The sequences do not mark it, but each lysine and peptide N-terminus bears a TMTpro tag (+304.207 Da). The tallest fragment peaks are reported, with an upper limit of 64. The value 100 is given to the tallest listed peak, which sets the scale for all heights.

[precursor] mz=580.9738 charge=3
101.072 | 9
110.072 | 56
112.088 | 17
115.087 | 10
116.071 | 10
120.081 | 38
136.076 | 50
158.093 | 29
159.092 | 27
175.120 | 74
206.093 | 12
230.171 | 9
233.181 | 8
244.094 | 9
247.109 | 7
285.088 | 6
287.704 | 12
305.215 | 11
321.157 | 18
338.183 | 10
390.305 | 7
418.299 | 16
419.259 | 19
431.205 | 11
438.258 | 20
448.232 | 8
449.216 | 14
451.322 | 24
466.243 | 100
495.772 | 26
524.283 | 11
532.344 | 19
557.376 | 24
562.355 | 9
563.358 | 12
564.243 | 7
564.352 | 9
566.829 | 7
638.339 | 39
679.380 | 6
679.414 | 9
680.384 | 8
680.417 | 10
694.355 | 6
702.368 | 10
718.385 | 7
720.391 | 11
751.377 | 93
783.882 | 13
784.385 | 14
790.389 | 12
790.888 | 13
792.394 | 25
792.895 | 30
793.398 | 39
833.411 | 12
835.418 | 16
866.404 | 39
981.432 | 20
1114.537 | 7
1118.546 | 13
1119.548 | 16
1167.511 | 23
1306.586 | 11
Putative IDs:
- IRWDDGLDQYR (confidence 99%)
Mods: only the fixed ones
Elemental formula: C71[13C]7H118N20[15N]2O23
Bond coverage: 9 of 10
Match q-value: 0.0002
Order not fixed by the main ion series: L7-D8
Explained peaks: y(1) 175.12; y(2) 338.18; y(3) 466.24; y(5) 694.36; y(6) 751.38; y(7) 866.40; y(8) 981.43; y(9) 1167.51; b(1) 418.30; b(2)++ 287.70; b(4)++ 438.26; b(5)++ 495.77; b(6)++ 524.28; b(8)++ 638.34; b(9)++ 702.37; y(1)-NH3 158.09; y(2)-NH3 321.16; y(3)-H2O 448.23; y(3)-NH3 449.22; y(4)-NH3 564.24; y(10)-NH3 1306.59; b(2)-NH3 557.38; a(1) 390.31; int. DQ 244.09; imm. Q 101.07; imm. R-NH3 112.09; imm. Y 136.08; imm. W 159.09; intact tag 305.22

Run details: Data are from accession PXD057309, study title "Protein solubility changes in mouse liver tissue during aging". Taxonomy: Mus musculus. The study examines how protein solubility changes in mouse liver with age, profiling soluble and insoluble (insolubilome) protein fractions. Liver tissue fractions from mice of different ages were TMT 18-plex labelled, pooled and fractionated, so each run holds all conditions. The enzyme used for digestion was trypsin. Instrument: Orbitrap Exploris 480; fragmentation: HCD.